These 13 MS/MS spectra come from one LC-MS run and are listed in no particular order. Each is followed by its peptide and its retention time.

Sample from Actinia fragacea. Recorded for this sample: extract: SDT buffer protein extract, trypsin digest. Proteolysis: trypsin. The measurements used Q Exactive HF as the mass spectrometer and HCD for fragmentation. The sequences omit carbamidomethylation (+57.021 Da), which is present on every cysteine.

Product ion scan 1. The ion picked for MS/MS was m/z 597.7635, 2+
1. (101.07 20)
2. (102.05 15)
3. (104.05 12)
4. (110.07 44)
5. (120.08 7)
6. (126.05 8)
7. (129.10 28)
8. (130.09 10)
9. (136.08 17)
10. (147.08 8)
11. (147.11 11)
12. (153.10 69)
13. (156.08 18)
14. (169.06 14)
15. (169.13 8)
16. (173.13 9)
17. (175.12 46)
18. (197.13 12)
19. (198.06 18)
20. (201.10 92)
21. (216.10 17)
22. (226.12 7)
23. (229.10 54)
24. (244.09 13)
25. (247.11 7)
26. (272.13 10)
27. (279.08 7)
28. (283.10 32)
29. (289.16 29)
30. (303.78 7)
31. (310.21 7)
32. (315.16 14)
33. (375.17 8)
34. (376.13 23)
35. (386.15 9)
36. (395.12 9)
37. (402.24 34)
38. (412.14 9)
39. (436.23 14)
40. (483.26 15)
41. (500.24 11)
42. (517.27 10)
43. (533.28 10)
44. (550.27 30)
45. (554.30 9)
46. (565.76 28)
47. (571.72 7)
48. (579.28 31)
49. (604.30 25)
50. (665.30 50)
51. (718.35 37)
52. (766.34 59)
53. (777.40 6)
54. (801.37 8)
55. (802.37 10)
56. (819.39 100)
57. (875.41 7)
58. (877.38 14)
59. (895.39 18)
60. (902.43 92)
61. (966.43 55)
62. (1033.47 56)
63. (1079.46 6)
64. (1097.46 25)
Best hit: PMM(+15.99)TNSDLNR
Estimated probability: 0.99
Fragment annotation: 819.39 (y7), 201.10 (a2), 902.43 (y8-CH4SO), 1033.47 (y9-CH4SO), 966.43 (y8), 229.10 (b2), 175.12 (y1), 718.35 (y6), 402.24 (y3), 289.16 (y2), 565.76 (p-CH4SO++), 1097.46 (y9), 604.30 (y5), 376.13 (b3), 104.05 (Imm-M), 500.24 (y4-NH3), 272.13 (y2-NH3), 517.27 (y4), 802.37 (y7-NH3), 801.37 (y7-H2O), 1079.46 (y9-H2O)
Retention time: 14.2 min

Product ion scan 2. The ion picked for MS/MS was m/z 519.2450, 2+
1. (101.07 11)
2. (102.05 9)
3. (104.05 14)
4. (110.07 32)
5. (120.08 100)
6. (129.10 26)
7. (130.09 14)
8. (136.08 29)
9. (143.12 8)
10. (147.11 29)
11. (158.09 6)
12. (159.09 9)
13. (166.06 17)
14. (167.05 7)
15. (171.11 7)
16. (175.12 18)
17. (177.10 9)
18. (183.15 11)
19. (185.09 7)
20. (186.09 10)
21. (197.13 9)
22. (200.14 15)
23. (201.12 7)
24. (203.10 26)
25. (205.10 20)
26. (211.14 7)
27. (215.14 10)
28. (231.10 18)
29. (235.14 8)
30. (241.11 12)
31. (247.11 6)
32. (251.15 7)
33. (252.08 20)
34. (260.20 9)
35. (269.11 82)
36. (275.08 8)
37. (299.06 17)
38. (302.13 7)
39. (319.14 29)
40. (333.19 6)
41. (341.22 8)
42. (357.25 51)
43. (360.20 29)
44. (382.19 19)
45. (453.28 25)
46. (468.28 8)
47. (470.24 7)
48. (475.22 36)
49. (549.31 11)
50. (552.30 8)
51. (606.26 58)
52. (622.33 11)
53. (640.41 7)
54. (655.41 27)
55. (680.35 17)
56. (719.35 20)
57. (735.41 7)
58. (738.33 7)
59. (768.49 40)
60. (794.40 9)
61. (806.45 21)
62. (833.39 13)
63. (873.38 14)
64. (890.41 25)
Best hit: FGNLMDANR
Estimated probability: 0.99
Fragment annotation: 120.08 (Imm-F), 606.26 (y5), 475.22 (y4), 319.14 (b3), 360.20 (y3), 890.41 (y8), 719.35 (y6), 205.10 (b2), 175.12 (y1), 104.05 (Imm-M), 873.38 (y8-NH3), 833.39 (y7), 177.10 (a2), 158.09 (y1-NH3)
Retention time: 31.5 min

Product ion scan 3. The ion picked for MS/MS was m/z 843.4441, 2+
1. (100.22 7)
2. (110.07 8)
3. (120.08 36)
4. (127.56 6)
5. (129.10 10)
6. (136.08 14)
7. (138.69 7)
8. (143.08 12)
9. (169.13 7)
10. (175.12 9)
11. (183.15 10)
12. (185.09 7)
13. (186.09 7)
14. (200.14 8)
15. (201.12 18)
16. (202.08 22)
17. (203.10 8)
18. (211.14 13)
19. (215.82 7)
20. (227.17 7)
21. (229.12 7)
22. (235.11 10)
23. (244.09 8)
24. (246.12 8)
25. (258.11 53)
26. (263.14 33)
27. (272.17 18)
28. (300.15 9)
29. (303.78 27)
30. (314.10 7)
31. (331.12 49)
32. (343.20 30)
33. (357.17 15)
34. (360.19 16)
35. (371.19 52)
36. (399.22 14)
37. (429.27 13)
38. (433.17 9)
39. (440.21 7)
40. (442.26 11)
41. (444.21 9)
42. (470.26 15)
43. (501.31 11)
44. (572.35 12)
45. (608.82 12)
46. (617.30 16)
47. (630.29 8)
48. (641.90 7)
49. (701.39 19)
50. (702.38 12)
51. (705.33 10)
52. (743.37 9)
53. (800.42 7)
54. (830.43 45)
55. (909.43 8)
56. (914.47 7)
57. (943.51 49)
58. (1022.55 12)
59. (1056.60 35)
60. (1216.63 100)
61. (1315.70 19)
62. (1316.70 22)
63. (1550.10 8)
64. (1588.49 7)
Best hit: AADLVCLLEEATKPR
Estimated probability: 0.99
Fragment annotation: 1216.63 (y10), 258.11 (b3), 371.19 (b4), 943.51 (y8), 830.43 (y7), 1056.60 (y9), 343.20 (a4), 1316.70 (y11 M+1), 701.39 (y6), 1315.70 (y11), 272.17 (y2), 201.12 (int. DL-CO), 470.26 (b5), 399.22 (int. ADLV), 143.08 (b2), 608.82 (y10++), 572.35 (y5), 442.26 (a5), 501.31 (y4), 175.12 (y1), 300.15 (int. ADL), 743.37 (b7), 630.29 (b6), 229.12 (int. DL), 227.17 (int. LL)
Retention time: 67.5 min

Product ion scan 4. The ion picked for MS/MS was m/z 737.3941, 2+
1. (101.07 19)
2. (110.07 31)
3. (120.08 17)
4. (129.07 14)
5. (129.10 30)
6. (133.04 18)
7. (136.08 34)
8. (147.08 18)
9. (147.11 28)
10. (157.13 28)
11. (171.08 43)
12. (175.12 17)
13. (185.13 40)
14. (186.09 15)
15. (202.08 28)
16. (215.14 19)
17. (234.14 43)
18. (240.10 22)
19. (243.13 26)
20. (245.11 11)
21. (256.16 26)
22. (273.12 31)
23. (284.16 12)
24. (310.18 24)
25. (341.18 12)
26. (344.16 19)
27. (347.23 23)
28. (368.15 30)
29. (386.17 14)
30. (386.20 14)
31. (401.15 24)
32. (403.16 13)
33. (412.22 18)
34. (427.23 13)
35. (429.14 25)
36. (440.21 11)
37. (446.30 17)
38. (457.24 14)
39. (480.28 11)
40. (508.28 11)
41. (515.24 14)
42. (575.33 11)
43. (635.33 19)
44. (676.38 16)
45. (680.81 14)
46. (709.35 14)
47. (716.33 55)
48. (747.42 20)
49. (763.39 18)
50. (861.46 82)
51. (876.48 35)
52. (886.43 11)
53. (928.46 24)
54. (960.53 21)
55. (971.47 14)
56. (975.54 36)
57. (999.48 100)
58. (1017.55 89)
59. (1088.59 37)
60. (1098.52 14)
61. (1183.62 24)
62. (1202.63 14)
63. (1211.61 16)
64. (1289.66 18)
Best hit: LASNAGVNATEVISK
Estimated probability: 0.99
Fragment annotation: 1017.55 (y10), 861.46 (y8), 234.14 (y2), 185.13 (b2), 1088.59 (y11), 273.12 (int. ASN), 129.10 (y1-H2O), 157.13 (a2), 147.11 (y1), 347.23 (y3), 960.53 (y9), 747.42 (y7), 344.16 (int. ASNA), 1289.66 (y13), 446.30 (y4), 676.38 (y6), 1202.63 (y12), 457.24 (b5), 386.20 (b4), 709.35 (b8-H2O), 575.33 (y5), 440.21 (b5-NH3)
Retention time: 32.7 min

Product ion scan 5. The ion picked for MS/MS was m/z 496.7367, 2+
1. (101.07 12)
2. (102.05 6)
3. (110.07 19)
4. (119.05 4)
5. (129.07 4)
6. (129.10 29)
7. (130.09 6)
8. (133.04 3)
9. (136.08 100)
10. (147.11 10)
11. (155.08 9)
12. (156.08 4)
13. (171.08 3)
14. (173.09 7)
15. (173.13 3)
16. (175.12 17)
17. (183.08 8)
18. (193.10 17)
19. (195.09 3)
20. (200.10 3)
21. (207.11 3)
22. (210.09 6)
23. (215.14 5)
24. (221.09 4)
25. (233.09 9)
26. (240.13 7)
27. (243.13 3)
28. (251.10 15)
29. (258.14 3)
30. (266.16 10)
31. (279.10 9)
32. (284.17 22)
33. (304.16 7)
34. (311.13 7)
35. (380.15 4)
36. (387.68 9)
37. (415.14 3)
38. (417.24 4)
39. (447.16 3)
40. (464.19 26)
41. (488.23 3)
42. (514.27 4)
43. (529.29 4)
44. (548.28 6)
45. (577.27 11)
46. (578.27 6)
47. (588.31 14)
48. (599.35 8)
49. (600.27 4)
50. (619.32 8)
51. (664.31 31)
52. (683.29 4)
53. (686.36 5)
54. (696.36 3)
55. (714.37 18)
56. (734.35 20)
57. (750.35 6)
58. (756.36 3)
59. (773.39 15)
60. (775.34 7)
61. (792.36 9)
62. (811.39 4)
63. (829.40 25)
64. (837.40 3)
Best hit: YDDTTIHK
Estimated probability: 0.99
Fragment annotation: 136.08 (Imm-Y), 129.10 (y1-H2O), 829.40 (y7), 284.17 (y2), 110.07 (Imm-H), 714.37 (y6), 251.10 (a2), 266.16 (y2-H2O), 147.11 (y1), 279.10 (b2), 599.35 (y5), 130.09 (y1-NH3), 811.39 (y7-H2O), 488.23 (p-NH3++), 696.36 (y6-H2O)
Retention time: 9.5 min

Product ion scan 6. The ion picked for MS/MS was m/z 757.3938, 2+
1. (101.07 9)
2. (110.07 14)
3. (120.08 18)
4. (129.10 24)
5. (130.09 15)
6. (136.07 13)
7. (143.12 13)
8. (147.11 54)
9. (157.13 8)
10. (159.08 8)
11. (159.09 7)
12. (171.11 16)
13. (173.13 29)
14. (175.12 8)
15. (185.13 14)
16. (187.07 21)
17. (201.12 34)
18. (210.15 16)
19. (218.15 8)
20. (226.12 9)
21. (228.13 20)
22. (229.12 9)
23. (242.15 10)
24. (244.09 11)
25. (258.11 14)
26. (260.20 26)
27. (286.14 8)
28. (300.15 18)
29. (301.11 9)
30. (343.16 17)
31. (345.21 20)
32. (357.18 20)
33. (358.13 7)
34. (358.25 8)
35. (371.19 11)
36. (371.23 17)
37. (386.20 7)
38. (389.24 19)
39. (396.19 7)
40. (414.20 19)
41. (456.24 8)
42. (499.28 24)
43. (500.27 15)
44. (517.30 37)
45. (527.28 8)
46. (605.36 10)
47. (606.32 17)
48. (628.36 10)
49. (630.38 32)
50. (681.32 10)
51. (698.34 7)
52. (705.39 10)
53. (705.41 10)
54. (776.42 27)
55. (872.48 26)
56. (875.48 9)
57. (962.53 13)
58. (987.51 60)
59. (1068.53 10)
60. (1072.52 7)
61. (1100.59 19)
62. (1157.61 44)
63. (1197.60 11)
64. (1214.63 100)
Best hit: ADIGGLDNQIQEIK
Estimated probability: 0.99
Fragment annotation: 1214.63 (y11), 987.51 (y8), 147.11 (y1), 1157.61 (y10), 517.30 (y4), 201.12 (int. DI-CO), 630.38 (y5), 260.20 (y2), 872.48 (y7), 499.28 (y4-H2O), 129.10 (y1-H2O), 187.07 (b2), 228.13 (int. IGG), 357.18 (b4), 389.24 (y3), 414.20 (b5), 1100.59 (y9), 300.15 (b3), 343.16 (int. LDN), 371.23 (y3-H2O), 171.11 (int. IG), 130.09 (y1-NH3), 500.27 (y4-NH3), 258.11 (int. QE), 143.12 (int. IG-CO), 1197.60 (y11-NH3), 371.19 (int. IQE), 242.15 (int. QI), 229.12 (int. DI), 101.07 (Imm-Q), 159.08 (a2), 527.28 (b6), 286.14 (int. DIG), 358.13 (int. DNQ), 386.20 (a5), 396.19 (b5-H2O)
Retention time: 47.0 min

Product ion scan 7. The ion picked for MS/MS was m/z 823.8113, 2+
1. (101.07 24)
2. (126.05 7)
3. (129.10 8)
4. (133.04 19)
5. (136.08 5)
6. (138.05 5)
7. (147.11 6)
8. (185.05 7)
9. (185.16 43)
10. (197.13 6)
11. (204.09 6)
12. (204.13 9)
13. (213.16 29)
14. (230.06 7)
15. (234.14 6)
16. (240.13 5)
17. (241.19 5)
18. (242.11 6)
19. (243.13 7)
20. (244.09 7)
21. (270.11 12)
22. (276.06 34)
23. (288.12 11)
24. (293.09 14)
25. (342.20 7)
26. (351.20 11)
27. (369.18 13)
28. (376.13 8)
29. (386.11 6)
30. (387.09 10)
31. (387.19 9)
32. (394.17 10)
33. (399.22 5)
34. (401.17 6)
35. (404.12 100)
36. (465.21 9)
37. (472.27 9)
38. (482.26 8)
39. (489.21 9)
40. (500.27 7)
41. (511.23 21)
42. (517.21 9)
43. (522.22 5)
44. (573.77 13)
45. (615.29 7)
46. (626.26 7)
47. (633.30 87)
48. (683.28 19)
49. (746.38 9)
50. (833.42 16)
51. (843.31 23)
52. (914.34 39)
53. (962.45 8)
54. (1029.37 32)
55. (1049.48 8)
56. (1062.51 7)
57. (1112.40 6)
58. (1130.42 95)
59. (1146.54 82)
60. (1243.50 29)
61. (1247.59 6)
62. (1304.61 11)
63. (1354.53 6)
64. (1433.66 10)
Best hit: CDQITDACGDCFGK
Estimated probability: 0.99
Fragment annotation: 404.12 (b3), 1130.42 (y10), 914.34 (y8), 276.06 (b2), 1029.37 (y9), 1243.50 (y11), 101.07 (Imm-Q), 843.31 (y7), 511.23 (y4), 133.04 (a1), 683.28 (y6), 270.11 (int. TDA-H2O), 288.12 (int. TDA), 351.20 (y3), 387.09 (b3-NH3), 489.21 (a4), 204.13 (y2), 517.21 (b4), 129.10 (y1-H2O), 376.13 (a3), 244.09 (int. DQ), 626.26 (y5), 386.11 (b3-H2O), 1354.53 (y12-NH3), 1112.40 (y10-H2O), 147.11 (y1)
Retention time: 32.0 min

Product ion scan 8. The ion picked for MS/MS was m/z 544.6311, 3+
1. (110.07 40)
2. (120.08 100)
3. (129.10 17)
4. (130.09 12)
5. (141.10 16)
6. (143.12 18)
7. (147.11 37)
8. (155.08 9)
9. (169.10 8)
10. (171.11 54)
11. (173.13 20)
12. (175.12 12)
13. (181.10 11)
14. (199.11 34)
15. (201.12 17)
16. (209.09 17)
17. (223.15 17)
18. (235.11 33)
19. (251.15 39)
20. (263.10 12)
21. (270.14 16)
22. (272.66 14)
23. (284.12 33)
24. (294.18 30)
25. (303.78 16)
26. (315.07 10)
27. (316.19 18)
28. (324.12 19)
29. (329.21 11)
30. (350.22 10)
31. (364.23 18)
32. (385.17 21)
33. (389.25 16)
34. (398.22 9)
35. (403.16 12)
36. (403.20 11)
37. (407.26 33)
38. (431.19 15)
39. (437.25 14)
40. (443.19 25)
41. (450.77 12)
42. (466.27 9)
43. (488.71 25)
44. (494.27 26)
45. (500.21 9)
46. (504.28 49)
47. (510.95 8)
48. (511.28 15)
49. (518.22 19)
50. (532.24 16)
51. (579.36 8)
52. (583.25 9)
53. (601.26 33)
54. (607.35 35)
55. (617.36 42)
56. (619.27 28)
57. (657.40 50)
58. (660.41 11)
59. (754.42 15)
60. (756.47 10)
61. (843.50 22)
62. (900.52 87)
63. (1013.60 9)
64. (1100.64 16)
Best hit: TPADFSIGSVIHIFK
Estimated probability: 0.98
Fragment annotation: 120.08 (Imm-F), 900.52 (y8), 171.11 (a2), 657.40 (y5), 110.07 (Imm-H), 251.15 (int. IH), 147.11 (y1), 199.11 (b2), 284.12 (int. PAD), 407.26 (y3), 235.11 (int. FS), 601.26 (b6-H2O), 294.18 (y2), 619.27 (b6), 843.50 (y7), 385.17 (b4), 173.13 (int. SI-CO), 518.22 (int. PADFS), 364.23 (int. IHI), 129.10 (y1-H2O), 201.12 (int. SI), 223.15 (int. IH-CO), 141.10 (int. PA-CO), 1100.64 (y10), 270.14 (b3), 532.24 (b5), 431.19 (int. PADF), 511.28 (y14+++ M+1), 437.25 (int. SVIH), 272.66 (y4++), 130.09 (y1-NH3), 450.77 (y8++), 263.10 (int. DF), 181.10 (b2-H2O), 329.21 (y5++), 350.22 (int. VIH), 756.47 (y6), 398.22 (int. HIF), 1013.60 (y9), 169.10 (int. PA), 510.95 (y14+++)
Retention time: 69.7 min

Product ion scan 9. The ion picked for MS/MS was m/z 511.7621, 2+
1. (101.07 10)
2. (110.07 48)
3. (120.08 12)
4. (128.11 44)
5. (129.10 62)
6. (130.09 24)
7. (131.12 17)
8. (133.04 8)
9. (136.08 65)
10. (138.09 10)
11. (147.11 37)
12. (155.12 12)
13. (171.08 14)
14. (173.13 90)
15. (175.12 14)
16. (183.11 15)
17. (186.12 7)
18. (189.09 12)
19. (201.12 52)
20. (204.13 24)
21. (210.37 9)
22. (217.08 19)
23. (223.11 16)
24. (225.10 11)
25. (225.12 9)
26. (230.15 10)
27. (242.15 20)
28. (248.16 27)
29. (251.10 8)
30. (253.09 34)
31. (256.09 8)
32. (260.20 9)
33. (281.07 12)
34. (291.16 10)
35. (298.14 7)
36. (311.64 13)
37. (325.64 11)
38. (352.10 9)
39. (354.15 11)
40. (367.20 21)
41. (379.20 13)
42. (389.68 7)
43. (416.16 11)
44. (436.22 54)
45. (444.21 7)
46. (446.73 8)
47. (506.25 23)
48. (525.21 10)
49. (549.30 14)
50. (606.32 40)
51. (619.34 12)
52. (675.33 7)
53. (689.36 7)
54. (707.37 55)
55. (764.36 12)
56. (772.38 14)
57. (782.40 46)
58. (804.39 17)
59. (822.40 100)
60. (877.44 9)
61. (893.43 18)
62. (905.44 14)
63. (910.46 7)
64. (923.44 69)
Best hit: VTDTGIGMTK
Estimated probability: 0.99
Fragment annotation: 822.40 (y8), 173.13 (a2), 923.44 (y9), 129.10 (y1-H2O), 707.37 (y7), 436.22 (y4), 201.12 (b2), 606.32 (y6), 147.11 (y1), 248.16 (y2), 130.09 (y1-NH3), 217.08 (int. TD), 804.39 (y8-H2O), 183.11 (b2-H2O), 549.30 (y5), 905.44 (y9-H2O), 379.20 (y3), 189.09 (int. TD-CO), 230.15 (y2-H2O), 298.14 (b3-H2O), 689.36 (y7-H2O)
Retention time: 19.7 min

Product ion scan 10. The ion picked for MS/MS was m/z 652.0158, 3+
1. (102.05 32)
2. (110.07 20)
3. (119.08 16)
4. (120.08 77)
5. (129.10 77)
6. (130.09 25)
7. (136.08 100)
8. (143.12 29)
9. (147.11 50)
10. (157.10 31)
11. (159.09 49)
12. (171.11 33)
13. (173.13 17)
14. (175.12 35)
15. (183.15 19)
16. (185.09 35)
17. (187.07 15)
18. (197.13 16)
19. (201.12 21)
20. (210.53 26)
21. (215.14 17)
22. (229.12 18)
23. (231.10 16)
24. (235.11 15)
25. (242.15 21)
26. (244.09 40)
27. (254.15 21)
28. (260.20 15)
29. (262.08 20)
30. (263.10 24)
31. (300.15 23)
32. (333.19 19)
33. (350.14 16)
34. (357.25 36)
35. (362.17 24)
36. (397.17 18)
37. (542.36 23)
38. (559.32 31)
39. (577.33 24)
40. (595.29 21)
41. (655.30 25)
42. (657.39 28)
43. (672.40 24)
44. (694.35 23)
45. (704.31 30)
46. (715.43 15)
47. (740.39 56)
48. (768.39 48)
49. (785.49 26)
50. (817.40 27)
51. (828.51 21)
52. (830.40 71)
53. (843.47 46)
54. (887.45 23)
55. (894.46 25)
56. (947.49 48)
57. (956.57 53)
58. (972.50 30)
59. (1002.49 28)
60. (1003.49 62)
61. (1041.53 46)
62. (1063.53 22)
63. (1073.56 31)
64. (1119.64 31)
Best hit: KYEFSILTEWDGKPIK
Estimated probability: 0.99
Fragment annotation: 136.08 (Imm-Y), 120.08 (Imm-F), 129.10 (y1-H2O), 740.39 (a6), 147.11 (y1), 159.09 (Imm-W), 768.39 (b6), 843.47 (y7), 357.25 (y3), 102.05 (Imm-E), 1073.56 (y9), 972.50 (y8), 657.39 (y6), 655.30 (b5), 130.09 (y1-NH3), 542.36 (y5), 260.20 (y2)
Retention time: 54.6 min

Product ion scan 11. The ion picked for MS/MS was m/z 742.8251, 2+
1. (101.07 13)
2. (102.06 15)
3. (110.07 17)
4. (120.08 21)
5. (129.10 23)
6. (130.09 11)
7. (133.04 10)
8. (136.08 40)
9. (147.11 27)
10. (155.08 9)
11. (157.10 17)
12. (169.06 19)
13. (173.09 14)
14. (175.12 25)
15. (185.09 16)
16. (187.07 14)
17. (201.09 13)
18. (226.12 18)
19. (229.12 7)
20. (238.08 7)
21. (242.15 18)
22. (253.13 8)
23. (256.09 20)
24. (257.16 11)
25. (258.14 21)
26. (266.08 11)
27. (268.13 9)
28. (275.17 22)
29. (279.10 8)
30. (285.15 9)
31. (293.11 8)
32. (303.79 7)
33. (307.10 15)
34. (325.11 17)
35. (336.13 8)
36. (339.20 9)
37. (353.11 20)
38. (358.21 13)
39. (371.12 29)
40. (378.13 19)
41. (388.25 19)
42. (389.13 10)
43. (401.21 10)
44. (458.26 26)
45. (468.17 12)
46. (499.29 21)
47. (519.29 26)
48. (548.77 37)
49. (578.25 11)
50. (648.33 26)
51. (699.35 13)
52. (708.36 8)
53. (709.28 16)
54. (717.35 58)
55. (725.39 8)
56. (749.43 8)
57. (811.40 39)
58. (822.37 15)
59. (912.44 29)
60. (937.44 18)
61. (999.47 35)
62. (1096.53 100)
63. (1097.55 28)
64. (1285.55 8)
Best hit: EGSDPSTYEMIQK
Estimated probability: 0.90
Fragment annotation: 1096.53 (y9), 136.08 (Imm-Y), 811.40 (y6), 548.77 (y9++), 999.47 (y8), 371.12 (b4-H2O), 912.44 (y7), 147.11 (y1), 648.33 (y5), 519.29 (y4), 129.10 (y1-H2O), 275.17 (y2), 258.14 (y2-NH3), 256.09 (b3-H2O), 169.06 (b2-H2O), 388.25 (y3), 242.15 (int. IQ), 157.10 (int. PS-CO), 709.28 (int. PSTYEM), 185.09 (int. PS), 102.06 (a1), 187.07 (b2), 101.07 (Imm-Q), 468.17 (b5-H2O), 130.09 (y1-NH3), 257.16 (y2-H2O), 578.25 (int. PSTYE), 389.13 (b4), 293.11 (int. YE)
Retention time: 32.0 min

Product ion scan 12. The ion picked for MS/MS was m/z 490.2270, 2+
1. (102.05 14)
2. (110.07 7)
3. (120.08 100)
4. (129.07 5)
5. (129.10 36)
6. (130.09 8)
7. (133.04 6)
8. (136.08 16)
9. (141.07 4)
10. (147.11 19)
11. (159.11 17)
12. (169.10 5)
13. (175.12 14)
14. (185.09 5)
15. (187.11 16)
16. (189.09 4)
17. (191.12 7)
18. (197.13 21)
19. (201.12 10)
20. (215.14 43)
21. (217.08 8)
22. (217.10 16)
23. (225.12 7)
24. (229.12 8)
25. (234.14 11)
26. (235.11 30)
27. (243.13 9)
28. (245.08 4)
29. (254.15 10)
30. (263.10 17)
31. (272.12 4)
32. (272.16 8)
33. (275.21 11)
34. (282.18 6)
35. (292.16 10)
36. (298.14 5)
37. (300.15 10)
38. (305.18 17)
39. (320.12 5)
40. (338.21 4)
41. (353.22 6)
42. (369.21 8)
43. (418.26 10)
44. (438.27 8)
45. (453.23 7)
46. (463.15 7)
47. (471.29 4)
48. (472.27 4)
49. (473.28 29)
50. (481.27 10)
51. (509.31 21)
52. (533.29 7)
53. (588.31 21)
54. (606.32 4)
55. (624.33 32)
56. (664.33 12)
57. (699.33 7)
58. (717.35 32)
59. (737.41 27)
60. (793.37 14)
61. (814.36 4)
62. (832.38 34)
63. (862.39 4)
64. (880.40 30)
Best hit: FDEDGQLR
Estimated probability: 0.99
Fragment annotation: 120.08 (Imm-F), 832.38 (y7), 717.35 (y6), 235.11 (a2), 473.28 (y4), 588.31 (y5), 263.10 (b2), 175.12 (y1), 102.05 (Imm-E), 699.33 (y6-H2O), 814.36 (y7-H2O)
Retention time: 21.4 min

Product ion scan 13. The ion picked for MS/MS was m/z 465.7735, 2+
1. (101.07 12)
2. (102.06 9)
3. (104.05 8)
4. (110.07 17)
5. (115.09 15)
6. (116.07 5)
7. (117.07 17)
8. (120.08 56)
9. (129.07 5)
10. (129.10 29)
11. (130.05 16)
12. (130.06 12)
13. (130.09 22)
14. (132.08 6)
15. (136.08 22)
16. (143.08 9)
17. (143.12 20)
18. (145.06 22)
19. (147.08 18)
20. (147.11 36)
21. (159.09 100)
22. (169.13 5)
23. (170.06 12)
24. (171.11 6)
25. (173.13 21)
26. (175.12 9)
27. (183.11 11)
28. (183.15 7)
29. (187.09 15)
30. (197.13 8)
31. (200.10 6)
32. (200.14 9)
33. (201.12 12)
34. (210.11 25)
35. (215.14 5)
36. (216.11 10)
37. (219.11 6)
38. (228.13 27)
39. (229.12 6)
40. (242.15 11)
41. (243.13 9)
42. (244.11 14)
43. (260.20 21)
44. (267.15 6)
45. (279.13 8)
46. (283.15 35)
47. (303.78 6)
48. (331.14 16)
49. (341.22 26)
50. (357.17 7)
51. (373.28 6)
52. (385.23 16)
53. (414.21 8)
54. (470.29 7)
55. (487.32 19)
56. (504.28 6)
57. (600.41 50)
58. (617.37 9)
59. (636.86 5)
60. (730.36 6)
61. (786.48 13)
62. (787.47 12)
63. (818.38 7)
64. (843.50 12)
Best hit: SGWLNLLK
Estimated probability: 0.99
Fragment annotation: 159.09 (Imm-W), 600.41 (y5), 147.11 (y1), 129.10 (y1-H2O), 341.22 (int. LNL), 130.09 (y1-NH3), 145.06 (b2), 260.20 (y2), 487.32 (y4), 117.07 (a2), 385.23 (y6-NH3++), 331.14 (b3), 786.48 (y6), 843.50 (y7), 414.21 (int. WLN), 470.29 (y4-NH3), 373.28 (y3)
Retention time: 59.3 min